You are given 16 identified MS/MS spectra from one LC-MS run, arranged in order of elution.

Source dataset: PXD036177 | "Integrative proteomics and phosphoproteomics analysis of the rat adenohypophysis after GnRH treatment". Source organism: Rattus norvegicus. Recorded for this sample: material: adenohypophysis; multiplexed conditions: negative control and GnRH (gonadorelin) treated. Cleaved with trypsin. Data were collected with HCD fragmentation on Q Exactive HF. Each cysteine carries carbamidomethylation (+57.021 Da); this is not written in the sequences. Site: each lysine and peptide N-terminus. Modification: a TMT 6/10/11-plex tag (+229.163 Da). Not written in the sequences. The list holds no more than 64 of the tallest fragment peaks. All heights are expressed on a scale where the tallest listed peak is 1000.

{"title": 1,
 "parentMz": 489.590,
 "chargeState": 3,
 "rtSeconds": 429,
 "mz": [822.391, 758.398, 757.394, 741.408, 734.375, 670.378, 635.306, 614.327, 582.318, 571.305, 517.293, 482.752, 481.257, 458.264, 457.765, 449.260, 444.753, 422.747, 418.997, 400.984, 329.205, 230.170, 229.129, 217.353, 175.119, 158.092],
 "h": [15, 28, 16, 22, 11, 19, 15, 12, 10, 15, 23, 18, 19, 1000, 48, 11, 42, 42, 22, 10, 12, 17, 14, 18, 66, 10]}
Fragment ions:
mz,ion
158.092,y1-17
175.119,y1
230.170,whole tag
582.318,b3
614.327,y6
Rank 1: HTNPSSPSPGTR (prob. 90%)
Mods: only the fixed ones; Molecular formula: C58[13C]4H100N19[15N]O21; Calculated monoisotopic mass: 1465.7476 Da; Neutral mass: 1465.748 Da

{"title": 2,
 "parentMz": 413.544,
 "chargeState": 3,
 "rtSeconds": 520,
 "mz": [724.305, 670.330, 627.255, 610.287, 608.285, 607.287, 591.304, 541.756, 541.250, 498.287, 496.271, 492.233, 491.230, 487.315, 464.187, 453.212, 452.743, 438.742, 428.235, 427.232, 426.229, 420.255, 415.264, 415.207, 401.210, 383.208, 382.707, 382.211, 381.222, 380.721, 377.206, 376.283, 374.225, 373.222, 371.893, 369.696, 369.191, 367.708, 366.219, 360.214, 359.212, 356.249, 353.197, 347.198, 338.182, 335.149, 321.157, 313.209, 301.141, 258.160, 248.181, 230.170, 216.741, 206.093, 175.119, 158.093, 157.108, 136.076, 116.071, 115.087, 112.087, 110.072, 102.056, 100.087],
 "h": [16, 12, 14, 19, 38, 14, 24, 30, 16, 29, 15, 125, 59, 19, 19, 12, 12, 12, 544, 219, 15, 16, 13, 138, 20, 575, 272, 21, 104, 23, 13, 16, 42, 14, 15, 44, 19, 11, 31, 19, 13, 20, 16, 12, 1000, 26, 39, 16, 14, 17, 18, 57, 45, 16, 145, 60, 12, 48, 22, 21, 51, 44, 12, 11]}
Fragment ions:
mz,ion
102.056,immonium E
112.087,immonium R-17
136.076,immonium Y
157.108,y1-18
158.093,y1-17
175.119,y1
230.170,whole tag
258.160,b2^2+
335.149,y2
359.212,b1
452.743,b5^2+
464.187,y3
487.315,a2
498.287,b2-17
627.255,y4
724.305,y5
Rank 1: ERPYECR (prob. 90%)
Mods: only the fixed ones; Molecular formula: C49[13C]4H84N15[15N]O16S; Calculated monoisotopic mass: 1237.6076 Da; Neutral mass: 1237.610 Da

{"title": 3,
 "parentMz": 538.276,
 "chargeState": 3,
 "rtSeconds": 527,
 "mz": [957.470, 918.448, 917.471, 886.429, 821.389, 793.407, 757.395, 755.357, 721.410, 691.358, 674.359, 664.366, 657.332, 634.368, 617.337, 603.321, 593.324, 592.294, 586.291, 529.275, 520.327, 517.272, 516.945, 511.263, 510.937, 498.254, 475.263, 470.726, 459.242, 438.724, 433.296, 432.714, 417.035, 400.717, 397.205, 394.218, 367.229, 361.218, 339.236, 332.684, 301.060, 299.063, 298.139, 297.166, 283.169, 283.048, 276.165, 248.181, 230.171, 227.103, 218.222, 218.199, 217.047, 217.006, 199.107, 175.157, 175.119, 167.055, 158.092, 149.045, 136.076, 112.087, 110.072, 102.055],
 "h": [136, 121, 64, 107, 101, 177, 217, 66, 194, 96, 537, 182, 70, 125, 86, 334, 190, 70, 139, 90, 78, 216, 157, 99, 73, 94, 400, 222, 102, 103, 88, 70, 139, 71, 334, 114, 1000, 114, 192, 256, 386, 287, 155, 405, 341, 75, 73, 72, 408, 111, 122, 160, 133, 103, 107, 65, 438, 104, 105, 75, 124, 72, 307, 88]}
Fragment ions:
mz,ion
110.072,immonium H
136.076,immonium Y
230.171,whole tag
433.296,y2
511.263,y7^2+
516.945,precursor-64^3+
520.327,y3
592.294,b3
617.337,y4-17
634.368,y4
691.358,b4-64
755.357,b4
Rank 1: SM(+15.99)QYHSNSGK (prob. 90%)
Mods: oxidation on M2; Molecular formula: C62[13C]8H111N17[15N]2O22S; Calculated monoisotopic mass: 1611.8081 Da; Neutral mass: 1611.806 Da
Apparently also in the isolation window: HPEAEM(+15.99)AQNSVR [z=3] - y1 175.119, y3 361.218, y4 475.263, b3 593.324, y5 603.321, y6 674.359, b5 793.407, y7 821.389

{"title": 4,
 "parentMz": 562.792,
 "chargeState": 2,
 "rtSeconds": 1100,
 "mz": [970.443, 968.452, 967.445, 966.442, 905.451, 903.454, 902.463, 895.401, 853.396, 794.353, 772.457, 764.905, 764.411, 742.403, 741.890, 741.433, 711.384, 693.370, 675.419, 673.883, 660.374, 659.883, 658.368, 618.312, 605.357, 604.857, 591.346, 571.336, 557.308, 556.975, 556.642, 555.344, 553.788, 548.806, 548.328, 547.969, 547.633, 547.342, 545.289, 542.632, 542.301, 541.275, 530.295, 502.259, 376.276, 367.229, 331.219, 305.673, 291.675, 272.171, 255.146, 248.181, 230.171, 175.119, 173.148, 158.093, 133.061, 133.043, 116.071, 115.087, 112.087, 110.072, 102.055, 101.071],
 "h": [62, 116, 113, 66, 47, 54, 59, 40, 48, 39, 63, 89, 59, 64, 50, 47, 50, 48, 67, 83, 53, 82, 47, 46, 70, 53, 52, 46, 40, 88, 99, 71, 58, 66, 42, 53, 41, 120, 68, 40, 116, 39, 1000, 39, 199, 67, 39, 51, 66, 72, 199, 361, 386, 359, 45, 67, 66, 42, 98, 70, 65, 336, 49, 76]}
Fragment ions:
mz,ion
112.087,immonium R-17
133.043,immonium C(cam)
158.093,y1-17
175.119,y1
230.171,whole tag
255.146,y2-17
272.171,y2
331.219,b1
553.788,precursor-18^2+
693.370,b5
794.353,y7
853.396,b6
Rank 1: TFGASCPR (prob. 90%)
Mods: only the fixed ones; Molecular formula: C45[13C]4H78N13[15N]O14S; Calculated monoisotopic mass: 1123.5647 Da; Neutral mass: 1123.569 Da

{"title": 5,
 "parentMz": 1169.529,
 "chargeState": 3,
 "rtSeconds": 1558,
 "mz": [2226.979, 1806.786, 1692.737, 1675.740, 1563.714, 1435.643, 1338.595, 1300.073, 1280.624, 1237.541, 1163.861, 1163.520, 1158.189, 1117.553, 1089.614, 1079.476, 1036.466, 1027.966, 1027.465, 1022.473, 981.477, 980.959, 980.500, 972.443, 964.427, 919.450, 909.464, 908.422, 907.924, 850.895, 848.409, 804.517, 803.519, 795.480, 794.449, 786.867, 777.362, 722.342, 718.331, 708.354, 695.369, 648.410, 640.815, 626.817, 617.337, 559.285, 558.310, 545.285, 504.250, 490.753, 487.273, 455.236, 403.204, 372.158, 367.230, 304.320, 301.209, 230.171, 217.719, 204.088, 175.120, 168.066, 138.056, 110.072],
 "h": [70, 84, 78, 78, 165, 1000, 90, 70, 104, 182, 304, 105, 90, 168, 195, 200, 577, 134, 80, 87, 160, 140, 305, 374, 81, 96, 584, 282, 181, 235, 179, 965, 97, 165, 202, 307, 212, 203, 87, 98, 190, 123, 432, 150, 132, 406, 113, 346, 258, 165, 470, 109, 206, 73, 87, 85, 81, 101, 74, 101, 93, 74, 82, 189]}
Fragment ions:
mz,ion
110.072,immonium H
175.120,y1
230.171,whole tag
301.209,b1
403.204,y4
455.236,b7^2+
487.273,b3
490.753,b8^2+
504.250,y5
558.310,b4
559.285,b9^2+
617.337,y6
640.815,b10^2+
695.369,b5
718.331,y14^2+
722.342,b11^2+
777.362,y7
786.867,b12^2+
794.449,b6
848.409,y8
850.895,b13^2+
907.924,b14^2+
908.422,b14^2+ iso1
909.464,b7
919.450,y9
972.443,b15^2+
980.500,b8
1027.465,b16-18^2+
1027.966,b16-17^2+
1036.466,b16^2+
1079.476,y10
1117.553,b9
1163.520,precursor-18^3+
1163.861,precursor-17^3+
1237.541,y12
1280.624,b10
1338.595,y13
1435.643,y14
1563.714,y15
1675.740,y16-17
1692.737,y16
1806.786,y17
2226.979,y20
Rank 1: AADAHVDAHYYEQNEQPTGTCAACITGGNR (prob. 99%)
Mods: only the fixed ones; Molecular formula: C142[13C]4H221N44[15N]O52S2; Calculated monoisotopic mass: 3505.5578 Da; Neutral mass: 3505.565 Da

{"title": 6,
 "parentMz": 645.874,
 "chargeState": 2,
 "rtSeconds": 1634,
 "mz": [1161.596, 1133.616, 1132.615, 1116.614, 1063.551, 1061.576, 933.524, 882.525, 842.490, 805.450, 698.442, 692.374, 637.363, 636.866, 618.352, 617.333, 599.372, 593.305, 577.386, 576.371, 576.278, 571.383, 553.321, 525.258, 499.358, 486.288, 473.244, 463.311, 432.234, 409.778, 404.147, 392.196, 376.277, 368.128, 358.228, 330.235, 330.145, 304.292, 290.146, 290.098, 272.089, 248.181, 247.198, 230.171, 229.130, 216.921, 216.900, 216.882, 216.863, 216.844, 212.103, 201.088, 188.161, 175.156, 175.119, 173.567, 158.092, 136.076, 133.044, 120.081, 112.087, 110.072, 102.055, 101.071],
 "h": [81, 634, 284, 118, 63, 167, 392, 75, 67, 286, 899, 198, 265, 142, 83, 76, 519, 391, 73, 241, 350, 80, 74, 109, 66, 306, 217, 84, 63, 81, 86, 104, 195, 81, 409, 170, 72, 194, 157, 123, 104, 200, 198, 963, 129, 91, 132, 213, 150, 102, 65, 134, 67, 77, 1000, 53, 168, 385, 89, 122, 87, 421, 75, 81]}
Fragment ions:
mz,ion
101.071,immonium Q
112.087,immonium R-17
136.076,immonium Y
158.092,y1-17
175.119,y1
229.130,y2-17
230.171,whole tag
330.235,a1
358.228,b1
392.196,y3-17
486.288,b2
571.383,a3
576.278,y5-17
593.305,y5
599.372,b3
636.866,precursor-18^2+
637.363,precursor-17^2+
692.374,y6
698.442,b4
805.450,y7
882.525,b6
933.524,y8
Rank 1: QQLVPSYAR (prob. 99%)
Mods: only the fixed ones; Molecular formula: C55[13C]4H96N15[15N]O16; Calculated monoisotopic mass: 1289.7295 Da; Neutral mass: 1289.733 Da

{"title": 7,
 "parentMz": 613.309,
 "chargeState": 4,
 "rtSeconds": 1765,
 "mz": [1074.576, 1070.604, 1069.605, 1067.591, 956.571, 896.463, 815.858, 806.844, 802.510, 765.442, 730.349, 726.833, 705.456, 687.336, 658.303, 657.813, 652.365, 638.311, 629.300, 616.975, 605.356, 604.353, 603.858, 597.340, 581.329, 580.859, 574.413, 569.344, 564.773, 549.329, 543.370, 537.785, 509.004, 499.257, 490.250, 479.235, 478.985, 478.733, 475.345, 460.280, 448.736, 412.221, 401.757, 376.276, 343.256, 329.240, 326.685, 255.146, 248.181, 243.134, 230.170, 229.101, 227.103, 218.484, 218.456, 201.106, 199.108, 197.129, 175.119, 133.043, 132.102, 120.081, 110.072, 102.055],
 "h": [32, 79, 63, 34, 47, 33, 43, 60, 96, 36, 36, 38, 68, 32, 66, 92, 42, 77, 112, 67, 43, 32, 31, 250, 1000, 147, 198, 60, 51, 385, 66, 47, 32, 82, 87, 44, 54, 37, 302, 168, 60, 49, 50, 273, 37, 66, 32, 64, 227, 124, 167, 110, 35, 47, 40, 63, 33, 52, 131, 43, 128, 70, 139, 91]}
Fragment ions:
mz,ion
102.055,immonium E
110.072,immonium H
133.043,immonium C(cam)
230.170,whole tag
376.276,y1
401.757,y5^2+
448.736,b6^2+
475.345,y2
490.250,b7-18^2+
499.257,b7^2+
564.773,b8^2+
574.413,y3
629.300,b9^2+
657.813,b10^2+
705.456,y4
802.510,y5
815.858,b13-18^2+
896.463,b6
Rank 1: AMHQAQTMEGCSSPMVVK (prob. 99%)
Mods: only the fixed ones; Molecular formula: C96[13C]8H174N26[15N]2O31S4; Calculated monoisotopic mass: 2449.1992 Da; Neutral mass: 2449.207 Da

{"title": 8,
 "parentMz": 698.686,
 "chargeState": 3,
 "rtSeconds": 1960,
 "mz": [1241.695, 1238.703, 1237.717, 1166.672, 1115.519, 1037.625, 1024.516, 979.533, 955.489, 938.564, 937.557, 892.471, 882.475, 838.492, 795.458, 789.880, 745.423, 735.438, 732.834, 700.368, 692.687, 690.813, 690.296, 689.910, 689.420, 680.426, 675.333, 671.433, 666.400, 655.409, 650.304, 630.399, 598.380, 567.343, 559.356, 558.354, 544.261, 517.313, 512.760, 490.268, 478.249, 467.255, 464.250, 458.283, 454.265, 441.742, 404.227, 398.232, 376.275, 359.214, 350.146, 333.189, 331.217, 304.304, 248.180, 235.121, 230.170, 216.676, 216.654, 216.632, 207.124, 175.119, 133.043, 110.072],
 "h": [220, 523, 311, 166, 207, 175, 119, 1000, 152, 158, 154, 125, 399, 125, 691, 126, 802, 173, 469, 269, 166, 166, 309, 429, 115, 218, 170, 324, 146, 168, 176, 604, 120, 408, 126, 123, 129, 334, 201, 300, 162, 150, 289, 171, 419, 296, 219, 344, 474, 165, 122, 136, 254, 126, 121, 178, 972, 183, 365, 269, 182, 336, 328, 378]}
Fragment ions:
mz,ion
110.072,immonium H
133.043,immonium C(cam)
175.119,y1
207.124,PH-28 internal
230.170,whole tag
235.121,PH internal
333.189,y3
350.146,PHD internal
398.232,b5^2+
404.227,y4
441.742,y8^2+
454.265,b2
478.249,b6^2+
490.268,y9^2+
517.313,y5
567.343,b3
630.399,y6
650.304,y11^2+
680.426,b4
692.687,precursor-18^3+
732.834,b10^2+
745.423,y7
795.458,b5
882.475,y8
955.489,b6
979.533,y9
1115.519,b7
Rank 1: SHLLDCCPHDILAGTR (prob. 99%)
Mods: only the fixed ones; Molecular formula: C85[13C]4H145N26[15N]O27S2; Calculated monoisotopic mass: 2093.0349 Da; Neutral mass: 2093.036 Da

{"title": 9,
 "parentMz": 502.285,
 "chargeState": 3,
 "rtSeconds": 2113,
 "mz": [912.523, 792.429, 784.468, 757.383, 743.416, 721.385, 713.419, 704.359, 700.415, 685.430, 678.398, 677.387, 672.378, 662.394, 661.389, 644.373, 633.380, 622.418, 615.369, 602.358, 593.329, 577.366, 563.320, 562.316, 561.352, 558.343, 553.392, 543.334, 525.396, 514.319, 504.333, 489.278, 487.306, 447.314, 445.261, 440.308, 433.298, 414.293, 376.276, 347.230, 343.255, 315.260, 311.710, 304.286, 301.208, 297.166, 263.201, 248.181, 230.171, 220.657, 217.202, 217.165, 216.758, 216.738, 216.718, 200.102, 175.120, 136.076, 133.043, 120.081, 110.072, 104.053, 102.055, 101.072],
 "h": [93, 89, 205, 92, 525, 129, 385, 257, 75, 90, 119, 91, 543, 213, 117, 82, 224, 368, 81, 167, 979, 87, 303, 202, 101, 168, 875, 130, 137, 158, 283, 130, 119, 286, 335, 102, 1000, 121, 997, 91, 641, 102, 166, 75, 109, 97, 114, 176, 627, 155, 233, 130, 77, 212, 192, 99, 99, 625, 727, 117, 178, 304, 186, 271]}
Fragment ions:
mz,ion
101.072,immonium Q
133.043,immonium C(cam)
230.171,whole tag
297.166,y3^2+
315.260,a1
343.255,b1
376.276,y1
433.298,y2
440.308,b2
525.396,a3
553.392,b3
593.329,y3
685.430,a4
704.359,y4-17
713.419,b4
721.385,y4
784.468,b5
792.429,y5
912.523,b6
Rank 1: LPICAQCGK (prob. 99%)
Mods: only the fixed ones; Molecular formula: C59[13C]8H115N15[15N]2O17S2; Calculated monoisotopic mass: 1503.8307 Da; Neutral mass: 1503.833 Da

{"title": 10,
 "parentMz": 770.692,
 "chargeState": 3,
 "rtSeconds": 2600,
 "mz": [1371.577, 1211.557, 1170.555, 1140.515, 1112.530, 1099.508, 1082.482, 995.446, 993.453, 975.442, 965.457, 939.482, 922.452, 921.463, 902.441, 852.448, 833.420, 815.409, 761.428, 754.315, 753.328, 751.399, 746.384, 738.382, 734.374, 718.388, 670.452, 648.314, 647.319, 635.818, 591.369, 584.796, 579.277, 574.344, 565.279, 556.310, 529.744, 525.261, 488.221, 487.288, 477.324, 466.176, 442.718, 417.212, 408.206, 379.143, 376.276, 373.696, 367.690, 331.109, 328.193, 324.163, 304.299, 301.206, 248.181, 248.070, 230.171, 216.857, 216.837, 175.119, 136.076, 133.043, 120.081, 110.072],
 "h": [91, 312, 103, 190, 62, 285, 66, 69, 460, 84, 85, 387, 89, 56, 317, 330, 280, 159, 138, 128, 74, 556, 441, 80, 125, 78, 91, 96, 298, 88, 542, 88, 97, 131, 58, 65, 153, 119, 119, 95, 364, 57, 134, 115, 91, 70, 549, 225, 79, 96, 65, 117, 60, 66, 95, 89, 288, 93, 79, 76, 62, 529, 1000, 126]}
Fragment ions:
mz,ion
120.081,immonium F
133.043,immonium C(cam)
230.171,whole tag
248.070,SC internal
301.206,b1
367.690,y4-17^2+
376.276,y1
379.143,CFA internal
466.176,SCFA internal
477.324,y2
487.288,b2
574.344,y3-17
591.369,y3
647.319,b3
718.388,a4
734.374,y4-17
746.384,b4
751.399,y4
815.409,b5-18
833.420,b5
852.448,y5
921.463,y6-18
922.452,y6-17
939.482,y6
965.457,a6
975.442,b6-18
993.453,b6
1082.482,y7-17
1099.508,y7
1112.530,a7
1140.515,b7
1170.555,y8
1211.557,b8
1371.577,b9
Rank 1: AWCVSCFACSTCNTK (prob. 99%)
Mods: only the fixed ones; Molecular formula: C91[13C]8H154N24[15N]2O29S4; Calculated monoisotopic mass: 2309.0467 Da; Neutral mass: 2309.054 Da

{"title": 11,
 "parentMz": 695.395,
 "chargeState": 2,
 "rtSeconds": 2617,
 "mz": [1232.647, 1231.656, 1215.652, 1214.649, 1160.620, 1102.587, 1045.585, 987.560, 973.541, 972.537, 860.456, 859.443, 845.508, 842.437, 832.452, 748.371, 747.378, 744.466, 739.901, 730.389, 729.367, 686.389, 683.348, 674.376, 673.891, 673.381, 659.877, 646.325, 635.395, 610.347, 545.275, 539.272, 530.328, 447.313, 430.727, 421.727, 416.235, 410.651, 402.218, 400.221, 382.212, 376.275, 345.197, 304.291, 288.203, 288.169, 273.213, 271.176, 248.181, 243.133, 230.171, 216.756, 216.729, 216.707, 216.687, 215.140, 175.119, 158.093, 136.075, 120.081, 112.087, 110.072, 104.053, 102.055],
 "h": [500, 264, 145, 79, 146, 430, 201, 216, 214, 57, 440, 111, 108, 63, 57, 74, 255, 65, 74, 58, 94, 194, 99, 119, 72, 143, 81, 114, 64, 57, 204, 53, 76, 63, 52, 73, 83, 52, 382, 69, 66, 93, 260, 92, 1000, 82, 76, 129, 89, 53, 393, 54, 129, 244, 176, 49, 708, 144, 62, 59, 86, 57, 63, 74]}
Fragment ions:
mz,ion
102.055,immonium E
112.087,immonium R-17
158.093,y1-17
175.119,y1
215.140,TL internal
230.171,whole tag
243.133,LE internal
271.176,y2-17
288.203,y2
345.197,b1
400.221,y3-17
416.235,b2
530.328,y4
545.275,b3
646.325,b4
686.389,precursor-18^2+
729.367,b5-18
744.466,y6
747.378,b5
842.437,b6-18
845.508,y7
860.456,b6
973.541,b7
1045.585,y9
1102.587,b8
Rank 1: DAETTLLELR (prob. 99%)
Mods: only the fixed ones; Molecular formula: C57[13C]4H105N14[15N]O21; Calculated monoisotopic mass: 1388.7714 Da; Neutral mass: 1388.775 Da

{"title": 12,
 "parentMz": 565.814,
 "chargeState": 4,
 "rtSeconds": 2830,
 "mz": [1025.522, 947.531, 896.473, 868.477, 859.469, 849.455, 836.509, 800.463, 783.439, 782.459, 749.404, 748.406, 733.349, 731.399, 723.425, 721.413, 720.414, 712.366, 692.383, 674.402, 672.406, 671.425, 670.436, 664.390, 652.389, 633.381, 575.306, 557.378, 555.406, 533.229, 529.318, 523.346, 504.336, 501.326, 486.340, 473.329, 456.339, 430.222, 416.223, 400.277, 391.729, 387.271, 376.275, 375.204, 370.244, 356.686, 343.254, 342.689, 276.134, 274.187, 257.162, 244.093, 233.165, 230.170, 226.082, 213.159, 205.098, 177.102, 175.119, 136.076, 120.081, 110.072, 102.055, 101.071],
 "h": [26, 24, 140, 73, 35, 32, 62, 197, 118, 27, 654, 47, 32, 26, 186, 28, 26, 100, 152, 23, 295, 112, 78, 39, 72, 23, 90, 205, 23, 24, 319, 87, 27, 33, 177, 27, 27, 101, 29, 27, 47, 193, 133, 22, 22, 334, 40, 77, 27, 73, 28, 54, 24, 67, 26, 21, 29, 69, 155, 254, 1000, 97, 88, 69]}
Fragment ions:
mz,ion
101.071,immonium Q
102.055,immonium E
230.170,whole tag
343.254,b1
376.275,y1
456.339,b2
504.336,y2
555.406,b3
633.381,y3
670.436,b4
859.469,y5
Rank 1: LLVDVDESTLSPEEQK (prob. 90%)
Mods: only the fixed ones; Molecular formula: C93[13C]8H168N20[15N]2O35; Calculated monoisotopic mass: 2259.2252 Da; Neutral mass: 2259.227 Da

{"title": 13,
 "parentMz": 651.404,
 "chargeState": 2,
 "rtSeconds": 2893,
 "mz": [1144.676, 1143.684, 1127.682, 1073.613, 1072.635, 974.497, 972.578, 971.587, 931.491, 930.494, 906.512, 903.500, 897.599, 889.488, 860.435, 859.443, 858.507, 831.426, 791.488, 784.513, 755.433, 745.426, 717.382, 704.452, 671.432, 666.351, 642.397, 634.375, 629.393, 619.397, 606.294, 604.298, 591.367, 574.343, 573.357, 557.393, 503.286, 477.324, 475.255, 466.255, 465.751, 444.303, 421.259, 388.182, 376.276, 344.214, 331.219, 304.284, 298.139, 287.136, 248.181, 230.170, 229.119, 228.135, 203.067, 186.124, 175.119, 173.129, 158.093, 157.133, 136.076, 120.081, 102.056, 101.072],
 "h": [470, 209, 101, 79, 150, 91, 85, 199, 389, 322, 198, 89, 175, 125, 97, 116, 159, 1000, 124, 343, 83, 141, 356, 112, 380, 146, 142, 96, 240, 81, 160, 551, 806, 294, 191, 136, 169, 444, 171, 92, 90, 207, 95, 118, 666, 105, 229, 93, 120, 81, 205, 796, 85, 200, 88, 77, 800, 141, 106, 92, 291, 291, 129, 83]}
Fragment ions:
mz,ion
102.056,immonium E
158.093,y1-17
175.119,y1
230.170,whole tag
287.136,y2-17
331.219,b1
388.182,y3-17
444.303,b2
557.393,b3
642.397,precursor-18^2+
671.432,b4
745.426,y6
784.513,b5
858.507,y7
897.599,b6
971.587,y8
1127.682,b8
Rank 1: TLINILTER (prob. 99%)
Mods: only the fixed ones; Molecular formula: C55[13C]4H105N14[15N]O17; Calculated monoisotopic mass: 1300.7917 Da; Neutral mass: 1300.793 Da

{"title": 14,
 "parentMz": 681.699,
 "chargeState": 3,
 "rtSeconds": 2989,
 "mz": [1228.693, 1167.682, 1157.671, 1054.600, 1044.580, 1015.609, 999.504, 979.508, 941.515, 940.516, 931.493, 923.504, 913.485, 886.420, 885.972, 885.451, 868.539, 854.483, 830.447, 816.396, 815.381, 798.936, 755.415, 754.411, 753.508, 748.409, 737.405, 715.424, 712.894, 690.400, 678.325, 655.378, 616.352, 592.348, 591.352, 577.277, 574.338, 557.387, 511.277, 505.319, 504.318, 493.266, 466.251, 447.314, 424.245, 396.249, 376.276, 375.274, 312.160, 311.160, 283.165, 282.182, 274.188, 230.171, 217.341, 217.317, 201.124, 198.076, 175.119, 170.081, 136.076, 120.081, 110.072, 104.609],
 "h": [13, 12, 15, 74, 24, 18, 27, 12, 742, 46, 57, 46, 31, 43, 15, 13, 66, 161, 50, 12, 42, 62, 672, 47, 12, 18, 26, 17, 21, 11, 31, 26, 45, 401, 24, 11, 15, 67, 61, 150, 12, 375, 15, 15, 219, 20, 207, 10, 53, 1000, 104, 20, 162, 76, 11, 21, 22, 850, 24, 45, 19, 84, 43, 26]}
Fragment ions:
mz,ion
110.072,immonium H
175.119,y1
230.171,whole tag
274.188,y2
577.277,y5
616.352,b4
678.325,y6
715.424,b5
815.381,y7
830.447,b6
885.451,b15^2+
886.420,y8
913.485,b7-18
931.493,b7
999.504,y9
1044.580,b8
1157.671,b9
1228.693,b10
Rank 1: SLADVDTILAHTMGDVR (prob. 90%)
Mods: only the fixed ones; Molecular formula: C84[13C]4H148N23[15N]O29S; Calculated monoisotopic mass: 2042.0669 Da; Neutral mass: 2042.075 Da

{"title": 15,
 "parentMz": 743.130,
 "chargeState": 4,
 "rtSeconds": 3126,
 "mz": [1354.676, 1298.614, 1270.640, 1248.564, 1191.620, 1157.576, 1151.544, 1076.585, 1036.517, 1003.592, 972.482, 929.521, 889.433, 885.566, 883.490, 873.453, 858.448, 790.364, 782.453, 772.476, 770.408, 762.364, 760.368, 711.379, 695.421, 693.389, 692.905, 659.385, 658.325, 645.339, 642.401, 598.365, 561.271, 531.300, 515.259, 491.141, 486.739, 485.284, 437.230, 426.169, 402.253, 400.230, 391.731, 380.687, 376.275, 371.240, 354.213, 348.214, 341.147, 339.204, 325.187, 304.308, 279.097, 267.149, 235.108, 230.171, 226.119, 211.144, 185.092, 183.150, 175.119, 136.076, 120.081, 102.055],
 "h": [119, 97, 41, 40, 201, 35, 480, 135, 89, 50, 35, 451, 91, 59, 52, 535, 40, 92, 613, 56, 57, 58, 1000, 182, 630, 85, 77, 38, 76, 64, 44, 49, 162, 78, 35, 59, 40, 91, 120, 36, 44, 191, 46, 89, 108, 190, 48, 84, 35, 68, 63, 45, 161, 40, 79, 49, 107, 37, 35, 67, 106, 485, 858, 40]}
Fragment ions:
mz,ion
102.055,immonium E
120.081,immonium F
136.076,immonium Y
175.119,y1
230.171,whole tag
339.204,LPQ internal
341.147,DPQ internal
400.230,y3
515.259,y4
711.379,y6
790.364,b4
858.448,y7
889.433,b5
972.482,y8
1157.576,y10
1248.564,b8
Rank 1: M(+15.99)YSYVTEELPQLINANFPVDPQR (prob. 99%)
Mods: oxidation on M1; Molecular formula: C131[13C]4H206N31[15N]O41S; Calculated monoisotopic mass: 2968.4843 Da; Neutral mass: 2968.491 Da

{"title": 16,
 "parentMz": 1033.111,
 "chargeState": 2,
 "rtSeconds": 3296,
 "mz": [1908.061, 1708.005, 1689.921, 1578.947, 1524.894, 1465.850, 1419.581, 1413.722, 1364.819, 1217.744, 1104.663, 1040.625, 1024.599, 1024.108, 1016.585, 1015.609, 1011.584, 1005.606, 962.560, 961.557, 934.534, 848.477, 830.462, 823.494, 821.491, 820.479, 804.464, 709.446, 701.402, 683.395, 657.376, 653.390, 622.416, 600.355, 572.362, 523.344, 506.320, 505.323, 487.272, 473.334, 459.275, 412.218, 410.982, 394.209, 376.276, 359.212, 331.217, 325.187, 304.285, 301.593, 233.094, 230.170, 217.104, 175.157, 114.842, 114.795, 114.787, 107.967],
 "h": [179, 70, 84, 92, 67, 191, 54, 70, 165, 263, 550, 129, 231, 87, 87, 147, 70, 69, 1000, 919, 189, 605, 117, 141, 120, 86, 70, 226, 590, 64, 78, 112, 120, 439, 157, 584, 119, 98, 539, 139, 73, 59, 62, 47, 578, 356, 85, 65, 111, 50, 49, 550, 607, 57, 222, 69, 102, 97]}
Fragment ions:
mz,ion
230.170,whole tag
325.187,PLN internal
331.217,a1
359.212,b1
376.276,y1
412.218,PLNS internal
459.275,a2
487.272,b2
506.320,y2-17
523.344,y2
572.362,a3
600.355,b3
622.416,y3
683.395,b4-18
701.402,b4
709.446,y4
820.479,a5
823.494,y5
830.462,b5-18
848.477,b5
961.557,b6
962.560,b6 iso1
1015.609,y7-18
1024.108,precursor-18^2+
1024.599,precursor-17^2+
1104.663,y8
1217.744,y9
1364.819,y10
1465.850,y11
1578.947,y12
Rank 1: EQLTFLAPLNSVFK (prob. 99%)
Mods: only the fixed ones; Molecular formula: C92[13C]8H159N19[15N]2O25; Calculated monoisotopic mass: 2064.2025 Da; Neutral mass: 2064.207 Da